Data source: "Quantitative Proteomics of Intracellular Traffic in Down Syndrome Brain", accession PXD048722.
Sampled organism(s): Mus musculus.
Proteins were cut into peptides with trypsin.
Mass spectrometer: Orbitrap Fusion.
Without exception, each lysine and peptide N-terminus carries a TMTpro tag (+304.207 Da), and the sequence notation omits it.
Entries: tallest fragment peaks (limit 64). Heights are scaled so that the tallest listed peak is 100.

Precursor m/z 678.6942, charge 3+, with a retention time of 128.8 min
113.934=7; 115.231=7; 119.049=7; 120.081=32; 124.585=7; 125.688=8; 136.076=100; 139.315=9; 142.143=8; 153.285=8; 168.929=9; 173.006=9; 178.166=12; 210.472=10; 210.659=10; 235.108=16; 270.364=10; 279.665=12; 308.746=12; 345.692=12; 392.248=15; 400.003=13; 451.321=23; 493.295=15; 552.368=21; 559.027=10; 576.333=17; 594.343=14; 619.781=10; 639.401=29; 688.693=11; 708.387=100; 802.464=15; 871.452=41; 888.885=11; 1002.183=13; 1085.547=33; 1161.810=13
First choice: STTNYVDFYSTK (prob. 99%)
Mods: only the fixed ones; Chemical formula: C80[13C]14H142N16[15N]4O29; Intensity explained: 64%; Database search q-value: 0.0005; Protein match: Plakophilin-4 (Pkp4, Q68FH0); Taxon: Mus musculus; Order not shown by the fragments: V6-D7
Identified fragments:
113.934=7 (?); 115.231=7 (?); 119.049=7 (?); 120.081=32 (immonium F); 124.585=7 (?); 125.688=8 (?); 136.076=100 (immonium Y); 139.315=9 (?); 142.143=8 (?); 153.285=8 (?); 168.929=9 (?); 173.006=9 (?); 178.166=12 (?); 210.472=10 (?); 210.659=10 (?); 235.108=16 (?); 270.364=10 (?); 279.665=12 (?); 308.746=12 (?); 345.692=12 (?); 392.248=15 (b1); 400.003=13 (?); 451.321=23 (y1); 493.295=15 (b2); 552.368=21 (y2); 559.027=10 (?); 576.333=17 (b3-H2O); 594.343=14 (b3); 619.781=10 (?); 639.401=29 (y3); 688.693=11 (?); 708.387=100 (b4); 802.464=15 (y4); 871.452=41 (b5); 888.885=11 (?); 1002.183=13 (?); 1085.547=33 (b7); 1161.810=13 (?)